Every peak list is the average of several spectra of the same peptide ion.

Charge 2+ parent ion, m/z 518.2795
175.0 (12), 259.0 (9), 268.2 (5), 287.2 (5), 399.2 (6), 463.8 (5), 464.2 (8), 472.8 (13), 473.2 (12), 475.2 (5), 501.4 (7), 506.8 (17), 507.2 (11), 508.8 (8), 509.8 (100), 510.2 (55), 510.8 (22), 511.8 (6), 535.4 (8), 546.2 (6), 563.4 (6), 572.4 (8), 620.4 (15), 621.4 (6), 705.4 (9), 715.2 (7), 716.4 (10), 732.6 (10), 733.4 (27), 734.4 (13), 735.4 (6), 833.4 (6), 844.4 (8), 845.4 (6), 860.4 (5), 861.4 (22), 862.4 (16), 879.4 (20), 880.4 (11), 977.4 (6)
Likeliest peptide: RFC[+57.0215]VGLQR
Est. probability: 0.99
Alternatives: none close
Mods: carbamidomethylation on C3
Formula: C44H74N16O11S
Intensity explained: 54%
Assignments: 175.0 -> y1, 287.2 -> b2-NH3, 399.2 -> y3-NH3, 464.2 -> b3, 473.2 -> y4, 510.2 -> p-NH3^2, 546.2 -> b4-NH3, 563.4 -> b4, 572.4 -> y5, 620.4 -> b5, 621.4 -> b5 isotope, 705.4 -> a6, 716.4 -> b6-NH3, 732.6 -> y6, 733.4 -> b6, 734.4 -> b6 isotope, 833.4 -> a7, 844.4 -> b7-NH3, 861.4 -> b7, 862.4 -> b7 isotope, 879.4 -> y7, 880.4 -> y7 isotope

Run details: The sample was prepared from Danio rerio. The experiment used CID for fragmentation. Expect fragment mass errors of up to 0.5 m/z.